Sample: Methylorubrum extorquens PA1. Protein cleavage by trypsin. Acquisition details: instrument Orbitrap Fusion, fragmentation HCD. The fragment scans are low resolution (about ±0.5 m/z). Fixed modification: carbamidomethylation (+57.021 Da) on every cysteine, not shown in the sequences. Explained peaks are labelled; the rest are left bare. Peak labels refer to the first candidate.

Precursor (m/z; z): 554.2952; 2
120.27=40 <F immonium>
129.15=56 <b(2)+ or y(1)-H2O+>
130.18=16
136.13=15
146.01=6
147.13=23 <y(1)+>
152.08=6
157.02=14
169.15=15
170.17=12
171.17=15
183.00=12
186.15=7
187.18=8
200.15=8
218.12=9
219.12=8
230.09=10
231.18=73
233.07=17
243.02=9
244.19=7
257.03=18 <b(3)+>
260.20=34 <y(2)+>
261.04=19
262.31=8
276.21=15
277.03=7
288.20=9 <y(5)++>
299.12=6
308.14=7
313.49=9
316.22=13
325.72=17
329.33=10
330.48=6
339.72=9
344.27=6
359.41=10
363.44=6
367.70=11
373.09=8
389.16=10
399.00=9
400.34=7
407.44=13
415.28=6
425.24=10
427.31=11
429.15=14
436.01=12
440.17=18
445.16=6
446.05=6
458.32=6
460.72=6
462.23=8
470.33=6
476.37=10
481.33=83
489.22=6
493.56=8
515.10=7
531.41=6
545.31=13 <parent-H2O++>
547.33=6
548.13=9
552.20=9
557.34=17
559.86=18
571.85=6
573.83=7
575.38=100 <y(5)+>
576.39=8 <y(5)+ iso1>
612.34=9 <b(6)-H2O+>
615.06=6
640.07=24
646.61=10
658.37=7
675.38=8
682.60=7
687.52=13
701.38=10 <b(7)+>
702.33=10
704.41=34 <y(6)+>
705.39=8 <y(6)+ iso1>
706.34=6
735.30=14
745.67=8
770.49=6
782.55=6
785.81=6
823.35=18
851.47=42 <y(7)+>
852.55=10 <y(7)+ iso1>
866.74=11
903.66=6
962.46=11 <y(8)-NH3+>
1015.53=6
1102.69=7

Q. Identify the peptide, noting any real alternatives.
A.
1. GAQFEPAFLK, 99%

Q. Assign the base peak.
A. m/z 575.38 is due to y(5)+, that is, the last 5 residues (PAFLK), charge 1+.

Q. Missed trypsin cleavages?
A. No.